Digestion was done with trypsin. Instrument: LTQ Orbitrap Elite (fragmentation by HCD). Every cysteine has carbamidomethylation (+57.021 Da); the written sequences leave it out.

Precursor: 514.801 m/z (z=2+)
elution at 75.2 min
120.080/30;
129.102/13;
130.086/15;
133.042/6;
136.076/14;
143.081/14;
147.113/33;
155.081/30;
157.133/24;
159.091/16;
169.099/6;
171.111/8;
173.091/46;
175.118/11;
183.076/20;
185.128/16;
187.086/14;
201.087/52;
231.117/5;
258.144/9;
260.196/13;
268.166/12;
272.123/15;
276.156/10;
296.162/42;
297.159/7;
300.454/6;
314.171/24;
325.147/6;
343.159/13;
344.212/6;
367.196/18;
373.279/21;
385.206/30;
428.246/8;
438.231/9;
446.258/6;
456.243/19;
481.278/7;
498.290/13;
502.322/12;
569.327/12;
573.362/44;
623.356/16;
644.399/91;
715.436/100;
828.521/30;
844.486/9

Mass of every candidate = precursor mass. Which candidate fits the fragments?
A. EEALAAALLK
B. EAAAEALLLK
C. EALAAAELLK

Final answer: C, EALAAAELLK. The counts of b and y ions that match are 3 for A, 7 for B and 12 for C.

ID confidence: 0.99
Peak annotations: 129.102 (y1-H2O) | 130.086 (y1-NH3) | 143.081 (internal AA) | 147.113 (y1) | 157.133 (internal AL-CO) | 173.091 (a2) | 183.076 (b2-H2O) | 185.128 (internal AL) | 201.087 (b2) | 260.196 (y2) | 272.123 (internal AAE) | 296.162 (b3-H2O) | 314.171 (b3) | 343.159 (internal AAAE) | 367.196 (b4-H2O) | 373.279 (y3) | 385.206 (b4) | 438.231 (b5-H2O) | 456.243 (b5) | 502.322 (y4) | 573.362 (y5) | 644.399 (y6) | 715.436 (y7) | 828.521 (y8)